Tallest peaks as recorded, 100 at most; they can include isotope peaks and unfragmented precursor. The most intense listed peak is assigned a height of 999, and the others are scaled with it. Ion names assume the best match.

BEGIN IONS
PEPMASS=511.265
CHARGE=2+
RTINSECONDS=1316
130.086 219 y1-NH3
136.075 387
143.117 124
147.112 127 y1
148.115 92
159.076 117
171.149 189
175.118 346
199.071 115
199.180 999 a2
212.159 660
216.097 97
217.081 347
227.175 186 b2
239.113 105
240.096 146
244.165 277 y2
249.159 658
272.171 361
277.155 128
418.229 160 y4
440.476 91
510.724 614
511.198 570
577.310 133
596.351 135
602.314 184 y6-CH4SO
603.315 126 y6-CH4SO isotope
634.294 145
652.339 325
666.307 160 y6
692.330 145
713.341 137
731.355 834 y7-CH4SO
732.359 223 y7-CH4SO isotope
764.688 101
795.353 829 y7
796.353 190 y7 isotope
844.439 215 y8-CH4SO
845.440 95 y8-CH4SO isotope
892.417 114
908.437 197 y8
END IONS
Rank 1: IIETM[Oxidation]SSPK (very strong)
Mods: oxidation on M5
Theoretical neutral mass: 1020.5161 Da
Explained intensity: 44%
Bonds covered: 6 of 8
Source protein: Kinesin-like protein KIF20B (Kif20b, Q80WE4)
Precursor neutral mass: 1020.515 Da

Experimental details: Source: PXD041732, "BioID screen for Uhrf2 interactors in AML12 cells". Biological source: Mus musculus. Sample conditions: strain: AML12; material: hepatocyte cell line cells; genotype: doxycycline-inducible Uhrf2-BioID; treatment: doxycycline + MG-132; dose: doxycycline 10 ug/ml, MG-132 5 uM; medium: DMEM, 10% FBS, 1% penicillin/streptomycin, 50 uM biotin; extract: streptavidin pull-down of biotinylated proteins. Peptides were produced with trypsin as the protease. Run on Q Exactive HF.